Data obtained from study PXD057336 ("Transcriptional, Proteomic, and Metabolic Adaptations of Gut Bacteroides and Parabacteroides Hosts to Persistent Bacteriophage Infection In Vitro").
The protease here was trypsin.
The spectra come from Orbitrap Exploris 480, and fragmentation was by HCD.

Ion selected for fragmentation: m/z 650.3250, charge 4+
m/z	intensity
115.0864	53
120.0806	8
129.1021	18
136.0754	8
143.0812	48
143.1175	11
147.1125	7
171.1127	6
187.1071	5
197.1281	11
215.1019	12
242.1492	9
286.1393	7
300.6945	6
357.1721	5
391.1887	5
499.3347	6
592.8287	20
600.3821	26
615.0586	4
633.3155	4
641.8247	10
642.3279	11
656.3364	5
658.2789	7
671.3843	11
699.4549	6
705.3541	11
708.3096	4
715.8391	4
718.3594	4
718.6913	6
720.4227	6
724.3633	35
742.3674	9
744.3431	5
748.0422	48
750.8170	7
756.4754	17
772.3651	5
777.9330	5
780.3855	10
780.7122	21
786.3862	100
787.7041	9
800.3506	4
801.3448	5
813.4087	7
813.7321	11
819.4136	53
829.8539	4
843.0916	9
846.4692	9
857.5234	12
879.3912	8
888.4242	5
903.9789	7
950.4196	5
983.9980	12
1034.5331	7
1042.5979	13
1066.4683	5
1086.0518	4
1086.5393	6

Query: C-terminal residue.
K, that is, lysine.

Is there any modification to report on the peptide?
Yes, carbamidomethylation on C8.

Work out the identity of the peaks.
147.1125,y(1) +K
499.3347,y(4) +VRP
600.3821,y(5) +T
300.6945,y(5)++
699.4549,y(6) +V
756.4754,y(7) +G
857.5234,y(8) +T
1042.5979,y(10) +GQ
720.4227,y(13)++ +RQI
777.9330,y(14)++ +D
846.4692,y(15)++ +H
903.9789,y(16)++ +D
983.9980,y(17)++ +C[+57.0215]
656.3364,y(17)+++
705.3541,y(18)+++ +F
1086.0518,y(19)++ +G
724.3633,y(19)+++
748.0422,y(20)+++ +A
786.3862,y(21)+++ +D
819.4136,y(22)+++ +V
843.0916,y(23)+++ +A
143.0812,b(2) +AA
242.1492,b(3) +V
357.1721,b(4) +D
658.2789,b(12)++
950.4196,b(18)++
129.1021,y(1)-H2O
115.0864,a(2)
143.1175,internal AV-CO
171.1127,internal AV
187.1071,internal VD-CO
215.1019,internal VD
286.1393,internal AVD
120.0806,F immonium

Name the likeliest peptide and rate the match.
AAVDAGFC[+57.0215]DHDRQIGQTGVTVRPK
Assignment confidence: 99%
Close rivals: none found

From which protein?
Electron transfer flavoprotein subunit alpha (GKD68_16340, A0A6I2NRP6, Parabacteroides distasonis), residues 254 to 277; the same sequence is also encoded elsewhere (other genes: 11).

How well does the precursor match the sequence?
Theory gives m/z 650.3265; the error is then -2.3 ppm.

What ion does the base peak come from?
m/z 786.3862 is assigned as y(21)+++, that is, the last 21 residues (DAGFCDHDRQIGQTGVTVRPK), charge 3+.